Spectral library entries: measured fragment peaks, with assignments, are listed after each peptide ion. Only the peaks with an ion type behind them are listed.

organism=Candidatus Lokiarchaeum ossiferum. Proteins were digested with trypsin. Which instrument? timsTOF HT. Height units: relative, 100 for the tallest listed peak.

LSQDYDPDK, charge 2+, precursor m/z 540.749
331.1247	14	int SQD
359.1914	77	y3
474.2201	23	y4
532.2311	10	prec-17(2+)
532.7377	11	prec-17(2+) M+1
607.2709	13	b5
637.2857	44	y5
752.3203	35	y6
863.3500	20	y7-17
880.3632	27	y7
950.3734	11	y8-17
967.4041	100	y8
Certainty: 99%

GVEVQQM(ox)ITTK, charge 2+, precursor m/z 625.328
286.1400	31	b3
349.2074	66	y3
385.2115	17	b4
538.2847	18	y9-18(2+)
547.2812	38	y9(2+)
588.3021	15	y10-17(2+)
609.3229	16	y5
616.3243	12	prec-18(2+)
641.3227	18	b6
719.3862	11	y6-18
737.3806	73	y6
788.3501	12	b7
801.4464	10	y7-64
848.4244	11	y7-17
865.4509	100	y7
900.5157	11	y8-64
964.5194	30	y8
1093.5488	37	y9
Certainty: 99%

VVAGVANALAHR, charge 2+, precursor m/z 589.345
199.1444	2	b2
257.1230	1	int ANA
270.1768	2	b3
312.1751	6	y2
327.1998	17	b4
376.7112	5	y7(2+)
383.2133	12	y3
398.2747	6	a5
426.2440	3	y8(2+)
426.2693	8	b5
454.7554	13	y9(2+)
481.7613	7	y10-17(2+)
490.2756	40	y10(2+)
496.2984	16	y4
531.2927	1	y11-17(2+)
539.8098	14	y11(2+)
567.3346	15	y5
580.3438	2	prec-18(2+)
580.8271	4	prec-17(2+)
664.3601	1	y6-17
665.3618	3	b8-17
681.3790	41	y6
735.3915	9	y7-17
752.4161	88	y7
795.4742	2	b9
851.4852	16	y8
866.5153	1	b10
891.4747	3	y9-17
908.5082	46	y9
962.5181	7	y10-17
979.5436	100	y10
1003.5661	2	b11
1078.6128	6	y11
Certainty: 99%